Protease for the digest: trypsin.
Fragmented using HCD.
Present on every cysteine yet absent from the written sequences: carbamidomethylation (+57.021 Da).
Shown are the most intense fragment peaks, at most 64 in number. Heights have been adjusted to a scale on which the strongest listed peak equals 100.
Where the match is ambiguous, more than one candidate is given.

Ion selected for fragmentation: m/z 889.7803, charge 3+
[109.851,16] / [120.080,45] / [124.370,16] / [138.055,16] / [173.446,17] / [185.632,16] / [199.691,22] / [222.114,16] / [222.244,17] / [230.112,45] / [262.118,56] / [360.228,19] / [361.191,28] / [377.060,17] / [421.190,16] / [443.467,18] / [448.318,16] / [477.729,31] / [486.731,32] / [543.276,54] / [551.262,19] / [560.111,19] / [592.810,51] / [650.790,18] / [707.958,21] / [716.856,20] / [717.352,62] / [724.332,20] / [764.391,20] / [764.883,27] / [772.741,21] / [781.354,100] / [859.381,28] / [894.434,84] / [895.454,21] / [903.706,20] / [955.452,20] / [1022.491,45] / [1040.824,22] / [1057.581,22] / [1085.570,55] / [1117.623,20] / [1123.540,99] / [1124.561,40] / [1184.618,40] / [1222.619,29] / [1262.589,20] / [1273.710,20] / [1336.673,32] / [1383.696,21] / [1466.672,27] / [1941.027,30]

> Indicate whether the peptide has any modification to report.
Yes, report oxidation on M22.

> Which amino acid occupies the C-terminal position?
R, that is, arginine.

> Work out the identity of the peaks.
724.332 y6
781.354 y7
894.434 y8
1022.491 y9
1123.540 y10
1222.619 y11
1336.673 y12
859.381 b7
486.731 b8²⁺
543.276 b9²⁺
1184.618 b10
592.810 b10²⁺
717.352 y7-CH4SO
1466.672 y13-NH3
421.190 b7-H2O²⁺
955.452 b8-NH3
477.729 b8-H2O²⁺
764.391 b13-NH3²⁺
230.112 internal TQ
262.118 internal FN
360.228 internal LVF
120.080 Imm-F

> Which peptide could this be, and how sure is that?
QQKEEDTILVFNVTQLGTEATM[Oxidation]R (0.99)

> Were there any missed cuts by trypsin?
1, namely after K3.